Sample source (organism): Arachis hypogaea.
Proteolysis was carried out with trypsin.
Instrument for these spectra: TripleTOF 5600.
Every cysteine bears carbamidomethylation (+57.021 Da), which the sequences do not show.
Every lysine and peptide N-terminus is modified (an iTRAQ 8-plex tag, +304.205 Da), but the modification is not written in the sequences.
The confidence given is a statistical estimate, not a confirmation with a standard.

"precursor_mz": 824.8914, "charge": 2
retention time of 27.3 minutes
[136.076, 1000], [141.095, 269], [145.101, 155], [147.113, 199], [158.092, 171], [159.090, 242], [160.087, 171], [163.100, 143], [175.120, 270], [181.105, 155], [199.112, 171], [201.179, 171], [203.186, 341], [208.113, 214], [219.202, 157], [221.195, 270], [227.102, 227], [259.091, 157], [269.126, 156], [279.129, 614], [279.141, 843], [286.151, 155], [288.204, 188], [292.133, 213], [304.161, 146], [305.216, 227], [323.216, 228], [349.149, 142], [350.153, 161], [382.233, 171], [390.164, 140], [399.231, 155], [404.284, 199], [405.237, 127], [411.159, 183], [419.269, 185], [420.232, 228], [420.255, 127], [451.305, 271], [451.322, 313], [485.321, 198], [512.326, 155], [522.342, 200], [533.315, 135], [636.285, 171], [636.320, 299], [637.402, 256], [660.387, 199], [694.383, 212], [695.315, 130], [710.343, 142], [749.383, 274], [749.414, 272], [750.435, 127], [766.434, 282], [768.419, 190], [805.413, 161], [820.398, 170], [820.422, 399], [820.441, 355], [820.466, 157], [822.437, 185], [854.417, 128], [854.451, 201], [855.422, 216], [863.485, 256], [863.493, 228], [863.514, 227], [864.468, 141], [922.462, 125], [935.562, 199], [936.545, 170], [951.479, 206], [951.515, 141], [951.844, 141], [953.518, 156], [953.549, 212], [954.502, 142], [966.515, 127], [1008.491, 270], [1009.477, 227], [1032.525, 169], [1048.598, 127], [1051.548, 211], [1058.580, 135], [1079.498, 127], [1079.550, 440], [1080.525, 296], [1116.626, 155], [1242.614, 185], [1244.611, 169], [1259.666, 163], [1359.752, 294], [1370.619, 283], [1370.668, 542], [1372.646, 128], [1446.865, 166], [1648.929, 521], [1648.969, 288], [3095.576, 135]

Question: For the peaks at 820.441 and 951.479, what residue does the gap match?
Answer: That is a gap of 131.038, so it matches methionine (M) (residue mass 131.040).

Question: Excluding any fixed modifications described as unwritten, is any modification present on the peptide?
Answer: The answer is no.

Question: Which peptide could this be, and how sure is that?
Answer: {"DSEIAMGAYQPY": "99%"}

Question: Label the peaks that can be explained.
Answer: 279.129: y2, 420.232: b1, 636.320: b3, 749.383: b4, 820.441: b5, 951.479: b6, 1008.491: b7, 1079.550: b8, 1242.614: b9, 1370.668: b10, 390.164: y3-NH3, 1051.548: a8, 292.133: internal GAY, 136.076: Y immonium, 305.216: tag ion